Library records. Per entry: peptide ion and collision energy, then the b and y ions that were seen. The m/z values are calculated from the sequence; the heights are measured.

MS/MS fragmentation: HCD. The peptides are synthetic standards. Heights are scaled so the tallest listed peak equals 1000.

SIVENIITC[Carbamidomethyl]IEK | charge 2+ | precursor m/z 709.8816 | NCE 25
#1 147.113(70) <y(1)>
#2 201.123(850) <b(2)>
#3 276.155(100) <y(2)>
#4 300.192(350) <b(3)>
#5 389.239(50) <y(3)>
#6 429.234(140) <b(4)>
#7 495.768(20) <y(8)^2>
#8 543.277(120) <b(5)>
#9 549.270(200) <y(4)>
#10 560.289(20) <y(9)^2>
#11 609.824(260) <y(10)^2>
#12 650.318(530) <y(5)>
#13 656.361(220) <b(6)>
#14 763.402(1000) <y(6)>
#15 769.445(40) <b(7)>
#16 870.493(20) <b(8)>
#17 876.486(240) <y(7)>
#18 990.529(500) <y(8)>
#19 1119.571(520) <y(9)>
#20 1218.640(410) <y(10)>

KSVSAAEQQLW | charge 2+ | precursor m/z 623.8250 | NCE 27
#1 205.097(970) <y(1)>
#2 216.134(20) <b(2)>
#3 315.203(90) <b(3)>
#4 318.181(490) <y(2)>
#5 337.179(90) <b(7)^2>
#6 401.209(310) <b(8)^2>
#7 402.235(60) <b(4)>
#8 446.240(40) <y(3)>
#9 465.238(420) <b(9)^2>
#10 473.272(170) <b(5)>
#11 521.780(180) <b(10)^2>
#12 544.309(270) <b(6)>
#13 574.298(30) <y(4)>
#14 673.352(330) <b(7)>
#15 774.378(10) <y(6)>
#16 801.410(310) <b(8)>
#17 929.469(1000) <b(9)>
#18 1042.553(750) <b(10)>

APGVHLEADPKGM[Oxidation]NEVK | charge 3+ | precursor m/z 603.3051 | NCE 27
#1 147.113(33) <y(1)>
#2 169.097(11) <b(2)>
#3 226.119(22) <b(3)>
#4 246.181(44) <y(2)>
#5 325.187(22) <b(4)>
#6 411.213(22) <y(7)^2>
#7 459.739(1000) <y(8)^2>
#8 462.246(22) <b(5)>
#9 552.771(22) <y(10)^2>
#10 558.296(22) <b(11)^2>
#11 575.330(22) <b(6)>
#12 673.835(22) <y(12)^2>
#13 693.324(67) <y(6)>
#14 704.373(22) <b(7)>
#15 742.364(78) <y(13)^2>
#16 775.410(11) <b(8)>
#17 781.867(33) <b(15)^2>
#18 820.409(78) <y(15)^2>
#19 821.419(33) <y(7)>
#20 831.401(11) <b(16)^2>
#21 890.437(444) <b(9)>
#22 918.471(11) <y(8)>

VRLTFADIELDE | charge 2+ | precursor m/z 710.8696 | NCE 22
#1 148.060(650) <y(1)>
#2 256.177(40) <b(2)>
#3 263.087(1000) <y(2)>
#4 376.171(420) <y(3)>
#5 402.224(40) <b(7)^2>
#6 458.766(110) <b(8)^2>
#7 470.309(60) <b(4)>
#8 505.214(200) <y(4)>
#9 523.287(490) <b(9)^2>
#10 579.830(280) <b(10)^2>
#11 617.377(80) <b(5)>
#12 618.298(50) <y(5)>
#13 637.343(550) <b(11)^2>
#14 688.414(110) <b(6)>
#15 803.441(300) <b(7)>
#16 916.525(460) <b(8)>
#17 1045.568(730) <b(9)>
#18 1158.652(490) <b(10)>
#19 1273.679(140) <b(11)>

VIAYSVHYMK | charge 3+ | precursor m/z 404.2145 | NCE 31
#1 147.113(260) <y(1)>
#2 213.160(190) <b(2)>
#3 278.153(130) <y(2)>
#4 289.641(70) <y(4)^2>
#5 339.176(20) <y(5)^2>
#6 382.692(110) <y(6)^2>
#7 441.217(320) <y(3)>
#8 464.223(240) <y(7)^2>
#9 499.742(140) <y(8)^2>
#10 578.276(500) <y(4)>
#11 677.344(210) <y(5)>
#12 764.376(1000) <y(6)>
#13 927.439(300) <y(7)>
#14 998.476(140) <y(8)>

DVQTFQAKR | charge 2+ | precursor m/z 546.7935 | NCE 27
#1 175.119(161) <y(1)>
#2 215.103(355) <b(2)>
#3 303.214(65) <y(2)>
#4 343.161(258) <b(3)>
#5 374.251(129) <y(3)>
#6 375.716(65) <y(6)^2>
#7 439.746(807) <y(7)^2>
#8 444.209(129) <b(4)>
#9 489.280(323) <y(8)^2>
#10 502.310(290) <y(4)>
#11 649.378(484) <y(5)>
#12 750.426(1000) <y(6)>
#13 878.484(645) <y(7)>

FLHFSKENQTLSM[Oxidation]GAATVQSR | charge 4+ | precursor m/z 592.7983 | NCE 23
#1 175.119(32) <y(1)>
#2 195.608(11) <y(3)^2>
#3 245.143(43) <y(4)^2>
#4 261.160(21) <b(2)>
#5 262.151(65) <y(2)>
#6 295.666(118) <y(5)^2>
#7 331.185(97) <y(6)^2>
#8 390.210(355) <y(3)>
#9 395.214(11) <y(8)^2>
#10 398.219(54) <b(3)>
#11 468.732(21) <y(9)^2>
#12 489.278(376) <y(4)>
#13 512.248(21) <y(10)^2>
#14 527.257(65) <b(13)^3>
#15 546.264(409) <b(14)^3>
#16 566.283(43) <b(9)^2>
#17 569.943(161) <b(15)^3>
#18 590.326(709) <y(5)>
#19 593.623(269) <b(16)^3>
#20 616.807(43) <b(10)^2>
#21 627.305(140) <b(17)^3>
#22 632.319(32) <b(5)>
#23 660.328(11) <b(18)^3>
#24 661.363(1000) <y(6)>
#25 673.349(161) <b(11)^2>
#26 703.344(32) <y(19)^3>
#27 716.865(140) <b(12)^2>
#28 732.400(43) <y(7)>
#29 789.421(129) <y(8)>
#30 804.886(32) <y(15)^2>
#31 818.893(914) <b(14)^2>
#32 854.412(258) <b(15)^2>
#33 889.930(118) <b(16)^2>
#34 940.454(32) <b(17)^2>

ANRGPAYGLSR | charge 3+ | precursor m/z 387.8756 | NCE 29
#1 175.119(130) <y(1)>
#2 200.109(20) <b(4)^2>
#3 248.635(30) <b(5)^2>
#4 262.151(200) <y(2)>
#5 284.154(20) <b(6)^2>
#6 298.164(30) <y(5)^2>
#7 342.188(60) <b(3)>
#8 375.235(140) <y(3)>
#9 399.210(190) <b(4)>
#10 432.257(1000) <y(4)>
#11 488.770(50) <y(9)^2>
#12 496.263(110) <b(5)>
#13 545.791(120) <y(10)^2>
#14 567.300(500) <b(6)>
#15 595.320(390) <y(5)>
#16 666.357(130) <y(6)>
#17 730.363(20) <b(7)>
#18 787.385(40) <b(8)>